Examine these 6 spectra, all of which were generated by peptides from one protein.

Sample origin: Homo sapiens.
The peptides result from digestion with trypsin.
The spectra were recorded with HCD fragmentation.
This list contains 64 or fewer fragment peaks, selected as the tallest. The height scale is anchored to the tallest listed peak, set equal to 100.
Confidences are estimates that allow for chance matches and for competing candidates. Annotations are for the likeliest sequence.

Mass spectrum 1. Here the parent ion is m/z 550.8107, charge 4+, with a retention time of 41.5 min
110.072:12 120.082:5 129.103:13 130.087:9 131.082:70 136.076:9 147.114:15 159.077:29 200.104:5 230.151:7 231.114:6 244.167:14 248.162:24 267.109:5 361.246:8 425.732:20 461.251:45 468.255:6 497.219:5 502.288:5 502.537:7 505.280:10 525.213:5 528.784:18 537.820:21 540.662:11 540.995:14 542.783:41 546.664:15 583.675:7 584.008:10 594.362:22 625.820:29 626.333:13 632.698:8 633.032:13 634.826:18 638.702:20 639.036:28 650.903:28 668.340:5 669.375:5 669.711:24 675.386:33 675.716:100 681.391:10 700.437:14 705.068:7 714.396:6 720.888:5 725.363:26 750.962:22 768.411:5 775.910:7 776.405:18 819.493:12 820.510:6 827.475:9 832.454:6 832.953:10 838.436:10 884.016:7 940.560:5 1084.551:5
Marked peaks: [(147.114, "y(1)+"), (248.162, "y(2)+"), (361.246, "y(3)+"), (537.820, "y(10)++"), (594.362, "y(11)++"), (650.903, "y(12)++"), (700.437, "y(13)++"), (750.962, "y(14)++"), (819.493, "y(15)++"), (546.664, "y(15)+++"), (884.016, "y(16)++"), (638.702, "y(17)+++"), (681.391, "y(18)+++"), (705.068, "y(19)+++"), (159.077, "b(2)+"), (129.103, "y(1)-H2O+"), (130.087, "y(1)-NH3+"), (230.151, "y(2)-H2O+"), (131.082, "a(2)+"), (110.072, "immonium H"), (120.082, "immonium F"), (639.036, "y(17)+++ iso1")]
What it could be: {"SAQFEHTVLITSRGAQILTK": "99%"}

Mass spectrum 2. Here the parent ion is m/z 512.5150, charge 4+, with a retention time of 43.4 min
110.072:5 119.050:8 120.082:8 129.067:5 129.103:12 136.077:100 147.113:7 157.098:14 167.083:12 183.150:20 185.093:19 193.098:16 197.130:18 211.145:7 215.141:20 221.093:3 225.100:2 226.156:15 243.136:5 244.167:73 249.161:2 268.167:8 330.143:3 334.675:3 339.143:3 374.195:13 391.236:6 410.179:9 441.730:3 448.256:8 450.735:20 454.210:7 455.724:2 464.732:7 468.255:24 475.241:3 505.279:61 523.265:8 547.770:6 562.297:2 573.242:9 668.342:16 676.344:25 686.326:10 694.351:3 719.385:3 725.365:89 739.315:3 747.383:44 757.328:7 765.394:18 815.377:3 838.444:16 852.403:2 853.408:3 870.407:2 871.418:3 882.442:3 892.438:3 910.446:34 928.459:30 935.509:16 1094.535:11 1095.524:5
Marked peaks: [(147.113, "y(1)+"), (244.167, "y(2)+"), (391.236, "y(3)+"), (448.256, "y(4)+"), (505.279, "y(5)+"), (668.342, "y(6)+"), (334.675, "y(6)++"), (725.365, "y(7)+"), (838.444, "y(8)+"), (935.509, "y(9)+"), (468.255, "y(9)++"), (243.136, "b(2)+"), (694.351, "b(6)+"), (765.394, "b(7)+"), (928.459, "b(8)+"), (464.732, "b(8)++"), (129.103, "y(1)-H2O+"), (226.156, "y(2)-H2O+"), (562.297, "b(5)-H2O+"), (676.344, "b(6)-H2O+"), (747.383, "b(7)-H2O+"), (374.195, "b(7)-H2O++"), (910.446, "b(8)-H2O+"), (455.724, "b(8)-H2O++"), (1094.535, "b(10)-H2O+"), (1095.524, "b(10)-NH3+"), (547.770, "b(10)-H2O++"), (215.141, "a(2)+"), (157.098, "internal PS-CO"), (167.083, "internal PS-H2O"), (183.150, "internal PL-CO"), (185.093, "internal PS"), (193.098, "internal GY-CO"), (211.145, "internal PL"), (221.093, "internal GY"), (225.100, "internal SH"), (268.167, "internal PLG"), (339.143, "internal SHN"), (410.179, "internal SHNA"), (110.072, "immonium H"), (120.082, "immonium F"), (136.077, "immonium Y")]
What it could be: {"EIISHNAYPSPLGYGGFPK": "99%"}

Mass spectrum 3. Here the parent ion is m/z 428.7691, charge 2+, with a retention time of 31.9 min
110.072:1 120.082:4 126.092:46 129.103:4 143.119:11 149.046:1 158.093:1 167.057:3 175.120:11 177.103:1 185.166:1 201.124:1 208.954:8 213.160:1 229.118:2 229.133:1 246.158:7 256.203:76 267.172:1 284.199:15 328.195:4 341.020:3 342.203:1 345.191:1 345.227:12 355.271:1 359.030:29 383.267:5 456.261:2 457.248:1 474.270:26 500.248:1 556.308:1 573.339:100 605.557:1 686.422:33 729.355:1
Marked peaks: [(175.120, "y(1)+"), (246.158, "y(2)+"), (345.227, "y(3)+"), (474.270, "y(4)+"), (573.339, "y(5)+"), (686.422, "y(6)+"), (284.199, "b(2)+"), (383.267, "b(3)+"), (158.093, "y(1)-NH3+"), (229.133, "y(2)-NH3+"), (456.261, "y(4)-H2O+"), (457.248, "y(4)-NH3+"), (556.308, "y(5)-NH3+"), (267.172, "b(2)-NH3+"), (143.119, "a(1)+"), (256.203, "a(2)+"), (355.271, "a(3)+"), (185.166, "internal LV-CO"), (201.124, "internal VE-CO"), (213.160, "internal LV"), (229.118, "internal VE"), (342.203, "internal LVE")]
What it could be: {"[Acetyl]-KLVEVAR": "98%"}

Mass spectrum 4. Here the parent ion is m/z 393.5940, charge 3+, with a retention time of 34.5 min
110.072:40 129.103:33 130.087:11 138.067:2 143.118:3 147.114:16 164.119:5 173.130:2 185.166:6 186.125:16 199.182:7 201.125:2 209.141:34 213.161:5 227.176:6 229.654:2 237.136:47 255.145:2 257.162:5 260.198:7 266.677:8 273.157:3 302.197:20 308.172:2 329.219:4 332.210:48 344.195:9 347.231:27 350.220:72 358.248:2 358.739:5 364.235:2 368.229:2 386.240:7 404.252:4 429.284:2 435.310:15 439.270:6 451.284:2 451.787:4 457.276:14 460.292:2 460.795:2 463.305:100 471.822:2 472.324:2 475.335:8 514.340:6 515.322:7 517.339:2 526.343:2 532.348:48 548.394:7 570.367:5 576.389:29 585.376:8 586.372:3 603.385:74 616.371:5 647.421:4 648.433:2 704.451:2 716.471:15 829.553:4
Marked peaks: [(147.114, "y(1)+"), (260.198, "y(2)+"), (347.231, "y(3)+"), (532.348, "y(5)+"), (266.677, "y(5)++"), (603.385, "y(6)+"), (302.197, "y(6)++"), (716.471, "y(7)+"), (358.739, "y(7)++"), (829.553, "y(8)+"), (471.822, "y(9)++"), (237.136, "b(2)+"), (350.220, "b(3)+"), (463.305, "b(4)+"), (576.389, "b(5)+"), (647.421, "b(6)+"), (704.451, "b(7)+"), (460.292, "b(9)++"), (129.103, "y(1)-H2O+"), (130.087, "y(1)-NH3+"), (329.219, "y(3)-H2O+"), (229.654, "y(4)-NH3++"), (514.340, "y(5)-H2O+"), (515.322, "y(5)-NH3+"), (585.376, "y(6)-H2O+"), (332.210, "b(3)-H2O+"), (451.284, "b(9)-H2O++"), (209.141, "a(2)+"), (435.310, "a(4)+"), (548.394, "a(5)+"), (173.130, "internal SL-CO"), (185.166, "internal VL-CO"), (186.125, "internal GK"), (199.182, "internal LL-CO"), (201.125, "internal SL"), (213.161, "internal VL"), (227.176, "internal LL"), (255.145, "internal GKS-H2O"), (257.162, "internal AGK"), (273.157, "internal GKS"), (344.195, "internal AGKS"), (386.240, "internal GKSL"), (110.072, "immonium H"), (460.795, "b(9)++ iso1"), (472.324, "y(9)++ iso1")]
What it could be: {"HVLLLAGKSLK": "99%"}

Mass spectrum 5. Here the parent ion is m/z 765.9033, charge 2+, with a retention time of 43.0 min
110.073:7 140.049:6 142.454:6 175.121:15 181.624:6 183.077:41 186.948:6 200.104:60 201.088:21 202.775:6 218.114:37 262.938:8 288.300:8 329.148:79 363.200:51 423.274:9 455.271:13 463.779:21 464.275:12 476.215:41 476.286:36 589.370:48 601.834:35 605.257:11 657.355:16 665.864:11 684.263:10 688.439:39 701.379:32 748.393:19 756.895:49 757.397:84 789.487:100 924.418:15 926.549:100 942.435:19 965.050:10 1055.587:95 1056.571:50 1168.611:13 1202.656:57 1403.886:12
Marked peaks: [(175.121, "y(1)+"), (363.200, "y(3)+"), (476.286, "y(4)+"), (589.370, "y(5)+"), (688.439, "y(6)+"), (789.487, "y(7)+"), (926.549, "y(8)+"), (463.779, "y(8)++"), (1055.587, "y(9)+"), (1202.656, "y(10)+"), (601.834, "y(10)++"), (665.864, "y(11)++"), (701.379, "y(12)++"), (201.088, "b(2)+"), (329.148, "b(3)+"), (476.215, "b(4)+"), (605.257, "b(5)+"), (942.435, "b(8)+"), (1168.611, "b(10)+"), (455.271, "y(8)-NH3++"), (657.355, "y(11)-NH3++"), (183.077, "b(2)-H2O+"), (924.418, "b(8)-H2O+"), (756.895, "parent-H2O++"), (757.397, "parent-NH3++"), (200.104, "internal AQ"), (110.073, "immonium H")]
What it could be: {"[Acetyl]-SAQFEHTVLITSR": "99%"}

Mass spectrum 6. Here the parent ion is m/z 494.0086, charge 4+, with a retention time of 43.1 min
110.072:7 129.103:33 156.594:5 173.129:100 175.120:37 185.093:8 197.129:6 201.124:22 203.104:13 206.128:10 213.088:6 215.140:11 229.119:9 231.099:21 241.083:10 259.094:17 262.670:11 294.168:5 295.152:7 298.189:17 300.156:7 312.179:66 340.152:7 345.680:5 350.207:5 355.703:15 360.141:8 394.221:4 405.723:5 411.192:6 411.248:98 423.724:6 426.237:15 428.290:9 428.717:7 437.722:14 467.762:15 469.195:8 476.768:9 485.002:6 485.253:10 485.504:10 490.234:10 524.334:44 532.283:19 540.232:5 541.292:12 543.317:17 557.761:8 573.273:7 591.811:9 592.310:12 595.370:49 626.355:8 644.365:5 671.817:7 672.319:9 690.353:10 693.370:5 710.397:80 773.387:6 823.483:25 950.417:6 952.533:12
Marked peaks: [(175.120, "y(1)+"), (312.179, "y(2)+"), (156.594, "y(2)++"), (411.248, "y(3)+"), (206.128, "y(3)++"), (524.334, "y(4)+"), (262.670, "y(4)++"), (595.370, "y(5)+"), (298.189, "y(5)++"), (710.397, "y(6)+"), (355.703, "y(6)++"), (823.483, "y(7)+"), (952.533, "y(8)+"), (476.768, "y(8)++"), (541.292, "y(9)++"), (591.811, "y(10)++"), (201.124, "b(2)+"), (428.290, "b(4)+"), (543.317, "b(5)+"), (690.353, "b(6)+"), (345.680, "b(6)++"), (294.168, "y(2)-H2O+"), (295.152, "y(2)-NH3+"), (394.221, "y(3)-NH3+"), (693.370, "y(6)-NH3+"), (467.762, "y(8)-H2O++"), (532.283, "y(9)-H2O++"), (626.355, "b(6)-CH4SO+"), (773.387, "b(7)-H2O+"), (437.722, "b(8)-H2O++"), (173.129, "a(2)+"), (185.093, "internal TT-H2O"), (203.104, "internal TT"), (213.088, "internal TE-H2O"), (229.119, "internal ID"), (231.099, "internal TE"), (241.083, "internal EE-H2O"), (259.094, "internal EE"), (300.156, "internal IDA"), (360.141, "internal TEE"), (490.234, "internal KVDM[Oxidation]"), (110.072, "immonium H"), (592.310, "y(10)++ iso1")]
What it could be: {"SLKVDM[Oxidation]TTEEIDALVHR": "99%"}

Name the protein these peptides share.
Methionine aminopeptidase 1D, mitochondrial (METAP1D, Q6UB28).

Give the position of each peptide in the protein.
HVLLLAGKSLK (106-116), SLKVDMTTEEIDALVHR (114-130), EIISHNAYPSPLGYGGFPK (131-149), KLVEVAR (205-211), SAQFEHTVLITSR (311-323), SAQFEHTVLITSRGAQILTK (311-330).

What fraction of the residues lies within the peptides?
Coverage by residue: 71 of 335 (21%).